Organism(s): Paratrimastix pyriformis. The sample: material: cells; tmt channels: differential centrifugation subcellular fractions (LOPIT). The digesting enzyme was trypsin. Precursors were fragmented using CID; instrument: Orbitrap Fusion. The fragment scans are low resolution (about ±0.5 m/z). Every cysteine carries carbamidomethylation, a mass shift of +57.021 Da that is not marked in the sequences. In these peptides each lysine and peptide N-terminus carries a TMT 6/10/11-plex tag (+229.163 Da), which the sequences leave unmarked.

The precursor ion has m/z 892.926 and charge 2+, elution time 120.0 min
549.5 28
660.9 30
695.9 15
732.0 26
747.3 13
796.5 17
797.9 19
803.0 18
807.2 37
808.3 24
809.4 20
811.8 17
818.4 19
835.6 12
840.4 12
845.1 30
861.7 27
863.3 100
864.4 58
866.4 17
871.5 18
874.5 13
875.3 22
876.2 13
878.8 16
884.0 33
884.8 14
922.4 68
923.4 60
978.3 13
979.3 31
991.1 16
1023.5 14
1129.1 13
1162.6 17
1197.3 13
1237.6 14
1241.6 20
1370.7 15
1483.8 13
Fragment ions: 863.3 y8+, 978.3 y9+, 807.2 b4+, 922.4 b5+, 979.3 b6+, 884.0 parent-H2O++, 808.3 b4+ isotope, 864.4 y8+ isotope
ID: WEFDDGAGEVFQR
ID confidence: 0.90
Mods: only the fixed ones
Calculated mass: 1783.8369 Da
Intensity explained: 37%
Cleavages seen: 3 of 12
Observed mass: 1783.837 Da